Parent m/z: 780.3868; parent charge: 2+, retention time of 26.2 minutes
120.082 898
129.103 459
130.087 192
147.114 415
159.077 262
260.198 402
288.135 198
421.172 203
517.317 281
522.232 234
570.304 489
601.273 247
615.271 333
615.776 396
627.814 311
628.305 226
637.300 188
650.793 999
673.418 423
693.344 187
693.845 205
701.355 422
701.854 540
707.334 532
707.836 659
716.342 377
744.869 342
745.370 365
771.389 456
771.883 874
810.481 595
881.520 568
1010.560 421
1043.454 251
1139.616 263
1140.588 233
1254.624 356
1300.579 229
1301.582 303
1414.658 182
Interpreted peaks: 147.114 y1 +K; 260.198 y2 +L; 517.317 y4 +WA; 673.418 y5 +R; 810.481 y6 +H; 881.520 y7 +A; 1010.560 y8 +E; 1139.616 y9 +E; 570.304 y9++; 1254.624 y10 +D; 627.814 y10++; 701.355 y11++ +F; 744.869 y12++ +S; 159.077 b2 +AS; 421.172 b4 +FD; 1043.454 b9; 522.232 b9++; 615.271 b10++ +W; 1300.579 b11 +A; 650.793 b11++; 707.334 b12++ +L; 129.103 y1-H2O; 130.087 y1-NH3; 288.135 b3-H2O; 771.389 precursor-H2O++; 771.883 precursor-NH3++; 120.082 immonium F; 615.776 b10++ isotope; 701.854 y11++ isotope; 707.836 b12++ isotope; 745.370 y12++ isotope; 1301.582 b11 isotope
Possible sequences:
  ASFDEEAHRWALK, probability 99%
Formula: C70H102N20O21
Error: +4.0 ppm
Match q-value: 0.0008
Protein match: Nicotinamidase/pyrazinamidase (SAMN02745219_00961, A0A1M6DL03)
Residues whose order the peaks leave open: none

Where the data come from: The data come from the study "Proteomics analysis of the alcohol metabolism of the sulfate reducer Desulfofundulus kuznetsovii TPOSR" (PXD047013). Species sampled: Desulfofundulus sp. TPOSR. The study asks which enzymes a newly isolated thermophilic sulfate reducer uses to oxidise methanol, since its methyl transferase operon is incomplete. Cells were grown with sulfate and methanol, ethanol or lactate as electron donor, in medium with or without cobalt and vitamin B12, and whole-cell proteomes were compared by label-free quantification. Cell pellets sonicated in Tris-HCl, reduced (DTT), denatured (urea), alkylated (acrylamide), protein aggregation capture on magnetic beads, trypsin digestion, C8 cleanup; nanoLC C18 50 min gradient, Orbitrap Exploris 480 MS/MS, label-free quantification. Protease: trypsin. Mass spectrometer Orbitrap Exploris 480, fragmentation HCD.